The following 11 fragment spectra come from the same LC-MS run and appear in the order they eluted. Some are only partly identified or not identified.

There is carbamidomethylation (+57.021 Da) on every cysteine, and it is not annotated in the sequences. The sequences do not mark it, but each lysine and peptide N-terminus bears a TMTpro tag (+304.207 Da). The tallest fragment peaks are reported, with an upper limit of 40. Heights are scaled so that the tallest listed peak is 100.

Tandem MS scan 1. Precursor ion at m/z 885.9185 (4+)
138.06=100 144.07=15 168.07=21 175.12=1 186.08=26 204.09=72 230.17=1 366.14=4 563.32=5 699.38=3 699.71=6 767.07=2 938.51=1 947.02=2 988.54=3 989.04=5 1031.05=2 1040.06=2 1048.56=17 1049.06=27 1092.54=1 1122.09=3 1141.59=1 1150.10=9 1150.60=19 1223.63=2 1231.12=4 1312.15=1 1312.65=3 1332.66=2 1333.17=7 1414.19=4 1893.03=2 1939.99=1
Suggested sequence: YKNNSDISSTR with an N-glycan of about 1648 Da, composition not settled
Assignment confidence: fairly high, 90%
Neutral mass: 3539.645 Da
What each peak is: 175.12 is y1, 563.32 is y5, 138.06 is oxonium HexNAc fragment, 144.07 is oxonium HexNAc fragment, 168.07 is oxonium HexNAc-2H2O, 186.08 is oxonium HexNAc-H2O, 204.09 is oxonium HexNAc, 366.14 is oxonium HexHexNAc, 699.38 is Y1^3, 767.07 is Y2^3, 947.02 is Y0^2, 1048.56 is Y1^2, 1150.10 is Y2^2, 1231.12 is Y3^2, 1312.15 is Y4^2, 1893.03 is Y0, 699.71 is Y1^3+i, 1049.06 is Y1^2+i, 1150.60 is Y2^2+i, 1312.65 is Y4^2+i

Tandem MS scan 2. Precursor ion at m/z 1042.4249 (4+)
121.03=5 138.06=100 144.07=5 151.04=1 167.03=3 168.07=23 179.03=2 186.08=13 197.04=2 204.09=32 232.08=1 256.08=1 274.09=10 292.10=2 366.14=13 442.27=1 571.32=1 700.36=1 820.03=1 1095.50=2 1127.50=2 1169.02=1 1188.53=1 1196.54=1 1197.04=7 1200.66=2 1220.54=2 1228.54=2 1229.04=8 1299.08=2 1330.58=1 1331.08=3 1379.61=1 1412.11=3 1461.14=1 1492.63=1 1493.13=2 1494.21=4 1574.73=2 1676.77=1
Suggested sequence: no reliable match
Neutral mass: 4165.670 Da

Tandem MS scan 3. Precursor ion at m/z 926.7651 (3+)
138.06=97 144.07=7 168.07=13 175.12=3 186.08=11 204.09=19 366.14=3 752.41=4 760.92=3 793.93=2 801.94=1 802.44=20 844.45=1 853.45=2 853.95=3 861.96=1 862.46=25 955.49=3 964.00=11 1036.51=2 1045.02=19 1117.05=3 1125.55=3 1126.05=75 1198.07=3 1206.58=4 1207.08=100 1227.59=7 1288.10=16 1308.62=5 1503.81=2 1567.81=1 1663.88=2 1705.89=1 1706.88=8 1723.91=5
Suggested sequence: unassigned
Neutral mass: 2777.273 Da

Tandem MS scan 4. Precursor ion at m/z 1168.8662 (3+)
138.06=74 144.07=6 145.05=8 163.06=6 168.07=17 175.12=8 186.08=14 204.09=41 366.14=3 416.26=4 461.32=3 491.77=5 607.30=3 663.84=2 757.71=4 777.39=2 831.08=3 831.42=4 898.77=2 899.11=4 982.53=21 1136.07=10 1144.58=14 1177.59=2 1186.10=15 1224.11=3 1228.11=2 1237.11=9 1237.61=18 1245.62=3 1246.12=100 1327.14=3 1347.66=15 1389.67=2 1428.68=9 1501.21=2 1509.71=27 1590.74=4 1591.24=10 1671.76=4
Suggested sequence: RGTFTDCALAN[Glycan:HexNAc2Hex5]MTEQIR
Assignment confidence: fairly high, 90%
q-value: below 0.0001
Protein: Collagen alpha-2(VI) chain (COL6A2, P12110)
Neutral mass: 3503.577 Da
What each peak is: 175.12 is y1, 416.26 is y3, 777.39 is y6, 461.32 is b1, 982.53 is b6, 491.77 is b6^2, 607.30 is b8^2, 663.84 is b9^2, 138.06 is oxonium HexNAc fragment, 144.07 is oxonium HexNAc fragment, 168.07 is oxonium HexNAc-2H2O, 186.08 is oxonium HexNAc-H2O, 204.09 is oxonium HexNAc, 366.14 is oxonium HexHexNAc, 831.08 is Y1^3, 898.77 is Y2^3, 1144.58 is Y0^2, 1246.12 is Y1^2, 1347.66 is Y2^2, 1428.68 is Y3^2, 1509.71 is Y4^2, 1590.74 is Y5^2, 831.42 is Y1^3+i, 899.11 is Y2^3+i, 1591.24 is Y5^2+i

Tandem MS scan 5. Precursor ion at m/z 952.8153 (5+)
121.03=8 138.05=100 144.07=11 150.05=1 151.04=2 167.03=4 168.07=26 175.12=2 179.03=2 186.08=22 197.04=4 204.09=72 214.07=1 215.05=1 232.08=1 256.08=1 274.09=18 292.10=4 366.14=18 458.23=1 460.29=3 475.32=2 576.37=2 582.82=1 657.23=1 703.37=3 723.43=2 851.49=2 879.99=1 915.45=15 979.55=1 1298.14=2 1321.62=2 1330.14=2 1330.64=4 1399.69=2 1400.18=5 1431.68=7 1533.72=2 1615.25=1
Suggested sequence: GLTFQQNASSM[Oxidation]CVPDQDTAIR plus an N-glycan near 2101 Da; its composition is open
Assignment confidence: fairly high, 90%
Neutral mass: 4759.040 Da
What each peak is: 175.12 is y1, 460.29 is y4, 703.37 is y6, 915.45 is y8, 458.23 is y8^2, 475.32 is b2, 576.37 is b3, 723.43 is b4, 851.49 is b5, 979.55 is b6, 138.05 is oxonium HexNAc fragment, 144.07 is oxonium HexNAc fragment, 168.07 is oxonium HexNAc-2H2O, 186.08 is oxonium HexNAc-H2O, 204.09 is oxonium HexNAc, 274.09 is oxonium NeuAc-H2O, 292.10 is oxonium NeuAc, 366.14 is oxonium HexHexNAc, 657.23 is oxonium HexHexNAcNeuAc, 1330.14 is Y0^2, 1431.68 is Y1^2, 1330.64 is Y0^2+i

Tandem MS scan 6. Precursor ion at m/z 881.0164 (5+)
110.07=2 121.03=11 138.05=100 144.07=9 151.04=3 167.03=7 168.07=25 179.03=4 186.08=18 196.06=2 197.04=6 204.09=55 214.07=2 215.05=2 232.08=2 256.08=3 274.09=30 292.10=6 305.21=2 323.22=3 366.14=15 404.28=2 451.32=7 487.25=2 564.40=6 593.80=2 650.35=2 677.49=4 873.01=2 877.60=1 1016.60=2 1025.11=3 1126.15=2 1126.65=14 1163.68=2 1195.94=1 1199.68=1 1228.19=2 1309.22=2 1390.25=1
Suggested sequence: VHIN[Glycan:HexNAc4Hex5Fuc1NeuAc2]TTSDSILLK selected as M+1
Assignment confidence: fairly high, 90%
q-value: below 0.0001
Protein: Target of Nesh-SH3 (ABI3BP, Q7Z7G0)
Neutral mass: 4400.046 Da (M+1 peak)
What each peak is: 451.32 is y1, 564.40 is y2, 677.49 is y3, 877.60 is y5, 404.28 is b1, 1163.68 is y8-NH3, 138.05 is oxonium HexNAc fragment, 144.07 is oxonium HexNAc fragment, 168.07 is oxonium HexNAc-2H2O, 186.08 is oxonium HexNAc-H2O, 204.09 is oxonium HexNAc, 274.09 is oxonium NeuAc-H2O, 292.10 is oxonium NeuAc, 366.14 is oxonium HexHexNAc, 1025.11 is Y0^2, 1126.65 is Y1^2, 1199.68 is Y1+Fuc^2, 1228.19 is Y2^2, 1309.22 is Y3^2, 1390.25 is Y4^2, 110.07 is imm. H, 305.21 is cleaved tag

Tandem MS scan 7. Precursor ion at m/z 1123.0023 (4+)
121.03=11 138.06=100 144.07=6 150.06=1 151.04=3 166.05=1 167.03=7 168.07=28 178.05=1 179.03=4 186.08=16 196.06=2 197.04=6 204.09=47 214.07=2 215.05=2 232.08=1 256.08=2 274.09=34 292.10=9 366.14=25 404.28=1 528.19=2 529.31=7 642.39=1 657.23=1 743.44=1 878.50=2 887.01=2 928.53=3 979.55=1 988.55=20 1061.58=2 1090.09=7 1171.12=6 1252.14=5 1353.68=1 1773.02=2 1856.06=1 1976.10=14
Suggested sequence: VEAAQN[Glycan:HexNAc5Hex6Fuc1NeuAc2]LTLPGSLR
Assignment confidence: fairly high, 90%
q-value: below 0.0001
Protein: Tenascin (TNC, P24821)
Neutral mass: 4487.980 Da
What each peak is: 529.31 is y5, 642.39 is y6, 743.44 is y7, 404.28 is b1, 138.06 is oxonium HexNAc fragment, 144.07 is oxonium HexNAc fragment, 168.07 is oxonium HexNAc-2H2O, 186.08 is oxonium HexNAc-H2O, 204.09 is oxonium HexNAc, 274.09 is oxonium NeuAc-H2O, 292.10 is oxonium NeuAc, 366.14 is oxonium HexHexNAc, 528.19 is oxonium Hex2HexNAc, 657.23 is oxonium HexHexNAcNeuAc, 887.01 is Y0^2, 988.55 is Y1^2, 1061.58 is Y1+Fuc^2, 1090.09 is Y2^2, 1171.12 is Y3^2, 1252.14 is Y4^2, 1773.02 is Y0, 1976.10 is Y1

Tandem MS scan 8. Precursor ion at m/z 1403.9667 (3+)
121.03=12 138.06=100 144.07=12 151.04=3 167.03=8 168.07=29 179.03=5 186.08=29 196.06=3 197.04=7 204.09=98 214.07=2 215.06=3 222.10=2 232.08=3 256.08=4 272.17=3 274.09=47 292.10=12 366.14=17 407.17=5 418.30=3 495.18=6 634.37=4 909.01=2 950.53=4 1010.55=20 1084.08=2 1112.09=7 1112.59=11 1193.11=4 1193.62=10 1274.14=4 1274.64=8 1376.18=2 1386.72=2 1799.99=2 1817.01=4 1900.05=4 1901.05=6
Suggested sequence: ITDIEN[Glycan:HexNAc5Hex4Fuc1NeuAc2]GSLANIPR selected as M+1
Assignment confidence: fairly high, 90%
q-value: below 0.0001
Protein: Asporin (ASPN, Q9BXN1)
Neutral mass: 4208.878 Da (M+1 peak)
What each peak is: 272.17 is y2, 418.30 is b1, 634.37 is b3, 138.06 is oxonium HexNAc fragment, 144.07 is oxonium HexNAc fragment, 168.07 is oxonium HexNAc-2H2O, 186.08 is oxonium HexNAc-H2O, 204.09 is oxonium HexNAc, 274.09 is oxonium NeuAc-H2O, 292.10 is oxonium NeuAc, 366.14 is oxonium HexHexNAc, 909.01 is Y0^2, 1010.55 is Y1^2, 1112.09 is Y2^2, 1193.11 is Y3^2, 1274.14 is Y4^2, 1817.01 is Y0, 1112.59 is Y2^2+i, 1193.62 is Y3^2+i, 1274.64 is Y4^2+i

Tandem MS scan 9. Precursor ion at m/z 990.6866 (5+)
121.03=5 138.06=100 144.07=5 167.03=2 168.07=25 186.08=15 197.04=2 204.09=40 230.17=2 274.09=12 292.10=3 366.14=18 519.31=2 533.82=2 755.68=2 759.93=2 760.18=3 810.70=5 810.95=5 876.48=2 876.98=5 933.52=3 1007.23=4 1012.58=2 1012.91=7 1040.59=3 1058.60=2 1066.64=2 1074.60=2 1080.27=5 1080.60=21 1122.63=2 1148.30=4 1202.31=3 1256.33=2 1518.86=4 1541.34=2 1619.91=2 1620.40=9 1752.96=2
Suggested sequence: VDKDLQSLEDILHQVEN[Glycan:HexNAc4Hex5NeuAc1]K
Assignment confidence: fairly high, 90%
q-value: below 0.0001
Protein: Fibrinogen gamma chain (FGG, P02679)
Neutral mass: 4948.397 Da
What each peak is: 1058.60 is y6, 519.31 is b2, 1066.64 is b4, 533.82 is b4^2, 876.48 is b10^2, 1040.59 is y6-H2O, 1619.91 is b9-NH3, 138.06 is oxonium HexNAc fragment, 144.07 is oxonium HexNAc fragment, 168.07 is oxonium HexNAc-2H2O, 186.08 is oxonium HexNAc-H2O, 204.09 is oxonium HexNAc, 274.09 is oxonium NeuAc-H2O, 292.10 is oxonium NeuAc, 366.14 is oxonium HexHexNAc, 1012.58 is Y0^3, 1080.27 is Y1^3

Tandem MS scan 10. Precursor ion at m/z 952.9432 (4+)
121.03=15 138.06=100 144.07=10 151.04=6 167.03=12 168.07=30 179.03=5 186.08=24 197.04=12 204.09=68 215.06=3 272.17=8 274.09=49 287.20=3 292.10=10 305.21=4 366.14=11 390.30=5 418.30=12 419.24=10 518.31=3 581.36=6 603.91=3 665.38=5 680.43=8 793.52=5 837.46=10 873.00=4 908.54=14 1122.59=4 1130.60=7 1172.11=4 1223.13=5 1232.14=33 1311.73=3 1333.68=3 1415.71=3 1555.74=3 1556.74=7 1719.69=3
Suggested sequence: IYVLDGTQN[Glycan:HexNAc3Hex4NeuAc1]DTAFVFPR
Assignment confidence: fairly high, 90%
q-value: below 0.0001
Protein: Olfactomedin-like protein 3 (OLFML3, Q9NRN5)
Neutral mass: 3807.744 Da
What each peak is: 272.17 is y2, 419.24 is y3, 518.31 is y4, 665.38 is y5, 837.46 is y7, 418.30 is b1, 581.36 is b2, 680.43 is b3, 793.52 is b4, 908.54 is b5, 390.30 is a1, 138.06 is oxonium HexNAc fragment, 144.07 is oxonium HexNAc fragment, 168.07 is oxonium HexNAc-2H2O, 186.08 is oxonium HexNAc-H2O, 204.09 is oxonium HexNAc, 274.09 is oxonium NeuAc-H2O, 292.10 is oxonium NeuAc, 366.14 is oxonium HexHexNAc, 1130.60 is Y0^2, 1232.14 is Y1^2, 1333.68 is Y2^2, 305.21 is cleaved tag

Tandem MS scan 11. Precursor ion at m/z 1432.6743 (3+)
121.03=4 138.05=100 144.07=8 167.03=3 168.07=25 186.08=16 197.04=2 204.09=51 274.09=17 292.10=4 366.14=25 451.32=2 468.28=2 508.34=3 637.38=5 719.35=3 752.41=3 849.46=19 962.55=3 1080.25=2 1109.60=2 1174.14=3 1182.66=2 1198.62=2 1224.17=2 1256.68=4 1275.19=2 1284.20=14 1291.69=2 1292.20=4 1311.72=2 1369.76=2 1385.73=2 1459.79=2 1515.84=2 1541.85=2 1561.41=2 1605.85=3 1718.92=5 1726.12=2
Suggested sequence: YLGNATAIFFLPDEGK plus an N-glycan near 1931 Da; its composition is open, taking the precursor as the M+1 isotope peak
Assignment confidence: fairly high, 90%
Neutral mass: 4295.001 Da
What each peak is: 451.32 is y1, 508.34 is y2, 637.38 is y3, 752.41 is y4, 849.46 is y5, 962.55 is y6, 1109.60 is y7, 1256.68 is y8, 1369.76 is y9, 1541.85 is y11, 468.28 is b1, 1515.84 is b11, 1385.73 is b10-NH3, 138.05 is oxonium HexNAc fragment, 144.07 is oxonium HexNAc fragment, 168.07 is oxonium HexNAc-2H2O, 186.08 is oxonium HexNAc-H2O, 204.09 is oxonium HexNAc, 366.14 is oxonium HexHexNAc, 1182.66 is Y0^2, 1284.20 is Y1^2

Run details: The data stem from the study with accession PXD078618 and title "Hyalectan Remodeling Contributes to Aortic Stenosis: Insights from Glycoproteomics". Organism(s): Homo sapiens. Sample conditions: material: aortic valve leaflet; extract: guanidine HCl extract, glycopeptide enriched (HILIC-Z); multiplexed groups: control valve, noncalcified and calcified regions of diseased valve, pooled reference. The proteins had been digested by trypsin. MS instrument: Orbitrap Ascend | fragmentation: HCD.